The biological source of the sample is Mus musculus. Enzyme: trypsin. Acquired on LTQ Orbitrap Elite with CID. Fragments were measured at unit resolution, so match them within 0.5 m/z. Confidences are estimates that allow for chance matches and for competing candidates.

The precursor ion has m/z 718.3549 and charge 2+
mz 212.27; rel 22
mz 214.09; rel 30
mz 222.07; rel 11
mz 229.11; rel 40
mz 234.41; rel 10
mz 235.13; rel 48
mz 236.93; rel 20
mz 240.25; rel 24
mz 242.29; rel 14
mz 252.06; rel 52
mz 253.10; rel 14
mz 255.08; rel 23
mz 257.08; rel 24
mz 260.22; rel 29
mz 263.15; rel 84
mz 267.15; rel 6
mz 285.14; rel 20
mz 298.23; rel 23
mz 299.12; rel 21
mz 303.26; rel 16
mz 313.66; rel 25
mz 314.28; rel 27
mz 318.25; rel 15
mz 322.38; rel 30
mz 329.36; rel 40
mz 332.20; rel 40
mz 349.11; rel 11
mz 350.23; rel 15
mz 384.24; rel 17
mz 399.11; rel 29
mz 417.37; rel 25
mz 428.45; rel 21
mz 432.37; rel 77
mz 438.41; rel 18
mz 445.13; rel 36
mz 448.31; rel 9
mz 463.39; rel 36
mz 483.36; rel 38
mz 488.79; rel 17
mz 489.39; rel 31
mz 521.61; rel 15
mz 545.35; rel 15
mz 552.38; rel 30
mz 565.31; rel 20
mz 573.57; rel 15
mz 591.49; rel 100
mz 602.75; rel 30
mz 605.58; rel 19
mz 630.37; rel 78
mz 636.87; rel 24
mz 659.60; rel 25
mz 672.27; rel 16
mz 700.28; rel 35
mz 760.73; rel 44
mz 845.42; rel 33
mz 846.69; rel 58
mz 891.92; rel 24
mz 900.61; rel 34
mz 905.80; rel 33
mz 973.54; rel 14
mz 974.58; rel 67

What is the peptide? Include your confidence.
DFSIQGGELGPTSK, probable

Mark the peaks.
- y2, 234.41
- y4, 432.37
- y5, 489.39
- y9, 845.42
- y10, 973.54
- b2, 263.15
- b3, 350.23
- b4, 463.39
- b5, 591.49
- y3-NH3, 318.25
- b3-H2O, 332.20
- b6-H2O, 630.37
- a2, 235.13
- a3, 322.38

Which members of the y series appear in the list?
y2, y4, y5, y9 and y10.

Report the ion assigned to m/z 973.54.
You are looking at y10 at m/z 973.54, which corresponds to the last 10 residues (QGGELGPTSK), charge 1+.

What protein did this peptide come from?
Long-chain-fatty-acid--CoA ligase ACSBG2 (Acsbg2, Q2XU92), residues 634 to 647.